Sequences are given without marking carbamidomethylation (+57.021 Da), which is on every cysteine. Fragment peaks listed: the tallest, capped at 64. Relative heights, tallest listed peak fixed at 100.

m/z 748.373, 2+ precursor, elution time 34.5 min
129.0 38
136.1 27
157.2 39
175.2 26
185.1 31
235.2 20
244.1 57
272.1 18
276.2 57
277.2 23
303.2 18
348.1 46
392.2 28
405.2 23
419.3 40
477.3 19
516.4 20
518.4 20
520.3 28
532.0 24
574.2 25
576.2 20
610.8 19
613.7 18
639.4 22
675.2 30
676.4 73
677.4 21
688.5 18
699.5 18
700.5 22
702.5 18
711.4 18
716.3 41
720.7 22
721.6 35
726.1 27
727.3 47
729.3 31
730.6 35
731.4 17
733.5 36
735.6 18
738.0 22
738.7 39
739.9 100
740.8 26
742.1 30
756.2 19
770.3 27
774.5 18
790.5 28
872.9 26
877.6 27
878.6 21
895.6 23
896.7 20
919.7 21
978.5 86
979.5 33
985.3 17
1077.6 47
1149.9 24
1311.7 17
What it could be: {"AIYAVTSNPSTDTR": "99%"}
Elemental formula: C63H102N18O24; Explained intensity: 33%; Backbone bonds with an ion: 9 of 13; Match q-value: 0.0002; Source protein: Uncharacterized protein (TGME49_244470, S8GFE9); Order taken from the database: A1-I2, P9-D12
Fragment ions:
* 136.1 = imm(Y)
* 157.2 = a2 or y1-H2O
* 175.2 = y1
* 185.1 = b2
* 276.2 = y2
* 348.1 = b3
* 419.3 = b4
* 518.4 = b5
* 676.4 = y6
* 677.4 = y6+i
* 688.5 = b7-H2O
* 790.5 = y7
* 877.6 = y8
* 978.5 = y9
* 979.5 = y9+i
* 1077.6 = y10
* 1311.7 = y12

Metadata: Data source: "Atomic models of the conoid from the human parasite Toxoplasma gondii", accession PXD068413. Species sampled: Toxoplasma gondii. Isolated conoid preparation run on 12% Bis-Tris SDS-PAGE, lanes cut into three sections and pooled, in-gel trypsin digestion; 2 h gradient on C18 CSH nanocolumn, Orbitrap Eclipse OT-IT-HCD. Digestion enzyme: trypsin. Which instrument? Orbitrap Eclipse. The fragment scans are low resolution (about ±0.5 m/z).